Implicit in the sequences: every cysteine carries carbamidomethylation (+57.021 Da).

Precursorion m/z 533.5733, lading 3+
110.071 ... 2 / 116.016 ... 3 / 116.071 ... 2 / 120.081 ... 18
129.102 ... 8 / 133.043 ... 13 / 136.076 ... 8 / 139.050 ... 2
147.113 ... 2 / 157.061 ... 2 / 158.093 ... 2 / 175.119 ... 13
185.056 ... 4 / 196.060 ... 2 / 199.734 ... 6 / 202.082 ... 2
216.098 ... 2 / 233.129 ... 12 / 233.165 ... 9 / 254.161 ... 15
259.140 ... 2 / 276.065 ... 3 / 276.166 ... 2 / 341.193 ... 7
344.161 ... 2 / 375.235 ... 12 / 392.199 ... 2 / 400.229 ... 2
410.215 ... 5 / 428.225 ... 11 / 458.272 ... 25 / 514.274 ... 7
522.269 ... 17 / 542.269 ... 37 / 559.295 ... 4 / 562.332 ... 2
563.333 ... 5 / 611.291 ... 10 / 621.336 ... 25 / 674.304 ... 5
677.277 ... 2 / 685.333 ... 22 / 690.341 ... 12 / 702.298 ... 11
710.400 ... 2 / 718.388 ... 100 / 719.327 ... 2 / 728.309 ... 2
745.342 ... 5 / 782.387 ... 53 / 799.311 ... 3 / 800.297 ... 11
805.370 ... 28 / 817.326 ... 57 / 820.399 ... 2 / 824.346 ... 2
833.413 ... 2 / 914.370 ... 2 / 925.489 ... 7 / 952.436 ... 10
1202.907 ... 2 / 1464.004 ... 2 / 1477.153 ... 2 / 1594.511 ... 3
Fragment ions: immonium C(cam) 133.043, immonium Y 136.076, y1-17 158.093, y1 175.119, internal-SN 202.082, b2 254.161, y2-17 259.140, internal-CD 276.065, y2 276.166, b3 341.193, y3 375.235, a4 400.229, b4-18 410.215, b4 428.225, y4-64 458.272, a5 514.274, y4 522.269, b5 542.269, y5-64 621.336, a6 674.304, y5 685.333, b6 702.298, y6-64 718.388, y6 782.387, b7-18 799.311, b7-17 800.297, b7 817.326, y7-64 833.413, b8 914.370
Suggested sequence: RPSSNCDPYM[Oxidation]VTR
Reliability: very strong
Elemental formula: C64H103N21O23S2 | Calculated mass: 1597.6977 Da | Precursor mass error: +0.2 ppm | Cleavages seen: 11 of 12 | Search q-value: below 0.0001 | Organism: Schistosoma mansoni | Observed mass: 1597.698 Da

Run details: Sample from Schistosoma mansoni. Protein digestion was performed with trypsin.